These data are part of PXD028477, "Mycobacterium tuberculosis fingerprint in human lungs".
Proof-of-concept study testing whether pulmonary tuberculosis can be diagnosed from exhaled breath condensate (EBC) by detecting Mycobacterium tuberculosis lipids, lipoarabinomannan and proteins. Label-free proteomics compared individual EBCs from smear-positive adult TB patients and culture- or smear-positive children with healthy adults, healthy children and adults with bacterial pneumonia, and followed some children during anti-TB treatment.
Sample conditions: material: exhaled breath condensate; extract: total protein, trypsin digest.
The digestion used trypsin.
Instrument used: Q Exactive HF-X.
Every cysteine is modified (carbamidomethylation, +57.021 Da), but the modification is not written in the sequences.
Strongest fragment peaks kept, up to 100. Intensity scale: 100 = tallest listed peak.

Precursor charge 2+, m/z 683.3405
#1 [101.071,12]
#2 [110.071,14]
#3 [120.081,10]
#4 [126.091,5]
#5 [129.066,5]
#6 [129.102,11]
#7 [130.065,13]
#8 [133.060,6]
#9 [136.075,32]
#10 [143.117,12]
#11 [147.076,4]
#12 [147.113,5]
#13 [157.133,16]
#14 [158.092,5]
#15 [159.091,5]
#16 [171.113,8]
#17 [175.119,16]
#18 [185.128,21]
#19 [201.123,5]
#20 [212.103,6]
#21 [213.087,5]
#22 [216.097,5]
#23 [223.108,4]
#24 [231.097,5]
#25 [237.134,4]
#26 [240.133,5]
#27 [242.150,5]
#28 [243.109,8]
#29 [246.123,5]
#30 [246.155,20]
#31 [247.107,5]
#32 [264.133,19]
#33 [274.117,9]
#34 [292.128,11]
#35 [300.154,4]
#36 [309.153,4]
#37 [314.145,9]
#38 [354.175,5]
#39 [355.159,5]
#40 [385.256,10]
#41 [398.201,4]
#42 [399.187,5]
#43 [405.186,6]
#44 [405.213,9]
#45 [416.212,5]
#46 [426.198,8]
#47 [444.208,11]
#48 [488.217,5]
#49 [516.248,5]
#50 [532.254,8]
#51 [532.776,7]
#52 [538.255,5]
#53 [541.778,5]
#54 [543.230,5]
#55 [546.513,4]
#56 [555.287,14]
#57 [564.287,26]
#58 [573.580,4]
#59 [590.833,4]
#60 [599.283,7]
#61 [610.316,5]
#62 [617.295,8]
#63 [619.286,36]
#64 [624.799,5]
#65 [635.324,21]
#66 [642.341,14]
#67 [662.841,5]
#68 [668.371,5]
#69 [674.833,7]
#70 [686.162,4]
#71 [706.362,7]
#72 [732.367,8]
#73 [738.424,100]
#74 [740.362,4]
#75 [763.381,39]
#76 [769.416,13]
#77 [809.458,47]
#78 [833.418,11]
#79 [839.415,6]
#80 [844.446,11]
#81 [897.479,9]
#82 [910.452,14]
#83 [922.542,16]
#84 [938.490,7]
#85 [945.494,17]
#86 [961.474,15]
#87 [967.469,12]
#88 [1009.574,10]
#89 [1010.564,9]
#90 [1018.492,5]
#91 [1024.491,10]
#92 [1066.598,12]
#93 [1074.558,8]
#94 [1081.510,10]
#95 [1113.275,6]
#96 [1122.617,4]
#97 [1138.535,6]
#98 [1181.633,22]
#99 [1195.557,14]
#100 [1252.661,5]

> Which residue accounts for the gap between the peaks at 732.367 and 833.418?
The match is threonine (T): gap 101.051, residue mass 101.048.

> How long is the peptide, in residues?
Residues: 11.

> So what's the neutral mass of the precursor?
1364.666 Da, where the mass equals 2 times (m/z − 1.00728).

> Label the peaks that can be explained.
175.12 y1; 246.16 y2; 619.29 y5; 732.37 y6; 833.42 y7; 961.47 y8; 1074.56 y9; 292.13 b2; 405.21 b3; 844.45 b7; 158.09 y1-NH3; 555.29 y5-CH4SO; 668.37 y6-CH4SO; 769.42 y7-CH4SO; 897.48 y8-CH4SO; 1010.56 y9-CH4SO; 610.32 y10-H2O(2+); 274.12 b2-H2O; 516.25 b4-NH3; 617.30 b5-NH3; 101.07 a1; 264.13 a2; 674.83 p-NH3(2+); 136.08 imm. Y

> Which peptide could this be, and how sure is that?
QYLQTLPEM(+15.99)AR [fairly high, 90%]